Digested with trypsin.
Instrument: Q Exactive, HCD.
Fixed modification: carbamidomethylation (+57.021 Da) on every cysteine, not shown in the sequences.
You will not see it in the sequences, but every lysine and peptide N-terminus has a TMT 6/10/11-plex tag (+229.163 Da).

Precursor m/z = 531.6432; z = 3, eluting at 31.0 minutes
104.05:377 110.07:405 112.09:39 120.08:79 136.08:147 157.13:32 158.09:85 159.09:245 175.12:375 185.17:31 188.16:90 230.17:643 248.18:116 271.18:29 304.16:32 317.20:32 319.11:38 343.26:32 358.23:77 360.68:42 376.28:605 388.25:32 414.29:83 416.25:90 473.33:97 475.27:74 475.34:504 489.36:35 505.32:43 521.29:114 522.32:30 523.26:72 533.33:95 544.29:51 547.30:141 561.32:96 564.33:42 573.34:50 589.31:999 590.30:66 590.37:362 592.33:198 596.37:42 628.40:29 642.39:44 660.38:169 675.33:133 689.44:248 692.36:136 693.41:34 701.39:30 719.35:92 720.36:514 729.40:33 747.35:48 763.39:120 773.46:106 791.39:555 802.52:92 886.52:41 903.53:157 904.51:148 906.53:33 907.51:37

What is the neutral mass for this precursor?
By the relation M = (m/z − 1.00728) × 3, M is 1591.908 Da.

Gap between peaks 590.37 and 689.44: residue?
They sit 99.07 apart, and that matches valine (V) (residue mass 99.07).

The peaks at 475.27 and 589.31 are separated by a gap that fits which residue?
A difference of 114.04 is observed; it matches asparagine (N), residue mass 114.04.

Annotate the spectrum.
376.28  y1+
475.34  y2+
590.37  y3+
689.44  y4+
802.52  y5+
317.20  b1+
475.27  b3+
589.31  b4+
720.36  b5+
791.39  b6+
573.34  y3-NH3+
561.32  a4+
692.36  a5+
763.39  a6+
104.05  immonium M
230.17  intact tag

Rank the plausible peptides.
SASNMAIVDVK (prob. 99%)

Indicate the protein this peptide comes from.
Alpha-2-macroglobulin (A2M, P01023), residues 1374 to 1384.

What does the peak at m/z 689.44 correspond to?
m/z 689.44 is assigned as y4+, that is, the last 4 residues (VDVK), charge 1+.